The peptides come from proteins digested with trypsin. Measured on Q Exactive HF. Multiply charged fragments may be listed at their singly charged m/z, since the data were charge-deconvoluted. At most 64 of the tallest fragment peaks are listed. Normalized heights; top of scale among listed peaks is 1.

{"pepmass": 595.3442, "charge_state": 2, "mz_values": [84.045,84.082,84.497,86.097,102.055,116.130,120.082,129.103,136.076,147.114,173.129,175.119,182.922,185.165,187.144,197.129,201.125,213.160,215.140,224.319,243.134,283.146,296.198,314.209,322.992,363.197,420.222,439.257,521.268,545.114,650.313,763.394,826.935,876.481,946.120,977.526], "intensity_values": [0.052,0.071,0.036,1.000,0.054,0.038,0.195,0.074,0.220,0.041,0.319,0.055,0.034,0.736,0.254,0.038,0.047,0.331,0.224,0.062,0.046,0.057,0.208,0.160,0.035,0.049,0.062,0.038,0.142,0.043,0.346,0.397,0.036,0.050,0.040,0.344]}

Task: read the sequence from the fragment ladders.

The precursor ion (m/z 595.3442, charge 2+) has a neutral mass of 1188.674 Da.

For the y series, read from the C-terminus and start from water plus a proton (19.018):
y1 175.119: +156.101 = R
y3 363.197: +188.078 = a gap that could be G + M, or S + T
y4 420.222: +57.025 = G
y5 521.268: +101.046 = T
y6 650.313: +129.045 = E
y7 763.394: +113.081 = L/I
y8 876.481: +113.087 = L/I
y9 977.526: +101.045 = T
Going from the last y ion to the whole peptide (MH+): 212.16 = a gap that could be L/I + V

Reading the b ions from the N-terminus, with a proton (1.007) as the start:
b2 213.160: +212.153 = a gap that could be L/I + V
b3 314.209: +101.049 = T

These singly charged ions give only part of the sequence: (212.153 Da)TLLETG(188.078 Da)R. Mass does not tell L from I, so L stands for either.

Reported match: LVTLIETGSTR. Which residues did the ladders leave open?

The gap of 212.153 is LV, calculated 212.152.
The gap of 188.078 is ST, calculated 188.080.
The peptide's calculated mass is 1188.671 Da.

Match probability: 0.99
Peak annotations: {"imm(E-H2O)": 84.045, "imm(L/I)": 86.097, "imm(E)": 102.055, "internal-VT-CO": 173.129, "y1": 175.119, "a2": 185.165, "internal-TL-CO": 187.144, "internal-TL-H2O": 197.129, "internal-VT": 201.125, "b2": 213.160, "internal-TL": 215.140, "internal-IE": 243.134, "b3-H2O": 296.198, "b3": 314.209, "y3": 363.197, "y4": 420.222, "y5": 521.268, "y6": 650.313, "y7": 763.394, "y8": 876.481, "y9": 977.526}